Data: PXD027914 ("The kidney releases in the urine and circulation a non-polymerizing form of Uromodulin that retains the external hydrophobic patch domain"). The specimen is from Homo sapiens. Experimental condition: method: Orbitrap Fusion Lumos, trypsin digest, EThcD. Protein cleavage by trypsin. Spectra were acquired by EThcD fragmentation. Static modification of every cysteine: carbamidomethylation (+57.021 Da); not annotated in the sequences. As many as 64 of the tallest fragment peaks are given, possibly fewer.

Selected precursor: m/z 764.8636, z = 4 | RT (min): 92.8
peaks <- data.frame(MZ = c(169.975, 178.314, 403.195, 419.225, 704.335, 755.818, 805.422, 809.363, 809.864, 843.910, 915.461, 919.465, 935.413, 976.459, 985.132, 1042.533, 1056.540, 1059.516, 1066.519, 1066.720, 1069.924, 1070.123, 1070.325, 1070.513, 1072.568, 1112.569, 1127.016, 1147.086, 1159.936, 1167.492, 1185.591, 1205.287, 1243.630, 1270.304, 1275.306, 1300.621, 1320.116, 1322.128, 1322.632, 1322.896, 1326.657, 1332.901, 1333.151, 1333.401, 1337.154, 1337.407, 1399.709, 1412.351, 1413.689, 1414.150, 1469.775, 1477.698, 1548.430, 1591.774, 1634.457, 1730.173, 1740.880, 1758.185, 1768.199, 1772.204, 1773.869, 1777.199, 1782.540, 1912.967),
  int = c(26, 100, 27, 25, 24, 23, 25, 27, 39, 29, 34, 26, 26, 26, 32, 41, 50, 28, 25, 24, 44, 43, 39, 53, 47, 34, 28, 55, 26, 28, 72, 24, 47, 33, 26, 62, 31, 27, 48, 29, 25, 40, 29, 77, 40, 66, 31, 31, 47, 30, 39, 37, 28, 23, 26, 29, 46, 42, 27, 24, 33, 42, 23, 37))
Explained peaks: z17 2+ at 1127.02 | z20 2+ +SIW at 1320.12 | z23 3+ +KEG at 985.13 | c4 at 419.23 | c7 +SIW at 805.42 | c8 +N at 919.47 | c15 2+ at 915.46 | c21 2+ at 1322.13 | c23 3+ +HF at 976.46 | c21 2+ iso1 at 1322.63
Candidates, best first:
- SKEGSIWNHQPCFLKDWEM(+15.99)HVHFK: good, 90%
Modifications: oxidation on M19
Molecular formula: C139H198N38O37S2
Mass error: +1.0 ppm
Explained intensity: 13%
Backbone bonds with an ion: 7 of 23
Organism: Homo sapiens
Precursor neutral mass: 3055.425 Da
Stretches of unproven order: K2-G4, S5-W7, H9-K15, D16-V21, H22-F23